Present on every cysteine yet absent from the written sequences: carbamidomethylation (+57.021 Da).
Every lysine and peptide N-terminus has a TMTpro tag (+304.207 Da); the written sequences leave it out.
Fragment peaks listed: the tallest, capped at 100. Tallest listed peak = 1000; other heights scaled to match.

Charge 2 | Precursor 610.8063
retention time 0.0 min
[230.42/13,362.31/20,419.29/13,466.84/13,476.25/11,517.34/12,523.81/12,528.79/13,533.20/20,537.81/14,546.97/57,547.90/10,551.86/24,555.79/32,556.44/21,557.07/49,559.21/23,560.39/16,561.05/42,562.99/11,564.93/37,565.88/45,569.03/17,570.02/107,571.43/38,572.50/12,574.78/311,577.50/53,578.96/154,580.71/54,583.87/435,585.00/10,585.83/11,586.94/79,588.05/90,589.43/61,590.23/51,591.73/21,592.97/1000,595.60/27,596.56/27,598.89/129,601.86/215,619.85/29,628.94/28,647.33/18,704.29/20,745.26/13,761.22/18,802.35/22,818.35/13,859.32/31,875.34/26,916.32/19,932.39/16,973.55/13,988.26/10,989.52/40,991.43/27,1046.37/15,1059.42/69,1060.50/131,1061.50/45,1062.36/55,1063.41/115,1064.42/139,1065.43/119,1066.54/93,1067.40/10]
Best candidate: GGGGGGGGGGGGGR (90%)
Share of listed intensity explained: 7%
Backbone bonds with an ion: 4 of 13
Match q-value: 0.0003
Neutral mass: 1219.598 Da
Residues whose order the peaks leave open: G13-R14
Ion assignments: 601.86: precursor-H2O(2+) | 802.35: y12 | 859.32: y13 | 875.34: b10 | 989.52: b12

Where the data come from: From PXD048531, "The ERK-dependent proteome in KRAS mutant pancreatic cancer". The biological source of the sample is Homo sapiens. The study maps ERK-dependent protein and phosphosite changes in KRAS mutant pancreatic cancer cell lines treated with the selective ERK1/2 inhibitor SCH772984 or DMSO for 1 and 24 h. Each cell line forms one TMTpro 16-plex set (quadruplicates per condition and time), fractionated by high-pH reversed phase and analysed for global proteome and Fe-NTA/TiO2-enriched phosphoproteome. Sample conditions: material: cultured cells; health: pancreatic ductal adenocarcinoma (KRAS mutant); extract: total peptides (global proteome); multiplexed conditions: SCH772984 1 uM vs vehicle (DMSO), 1 h and 24 h; fraction: 8. Digestion: trypsin. Instrument and fragmentation method: Orbitrap Fusion Lumos, CID. MS2 resolution: low (0.5 m/z tolerance).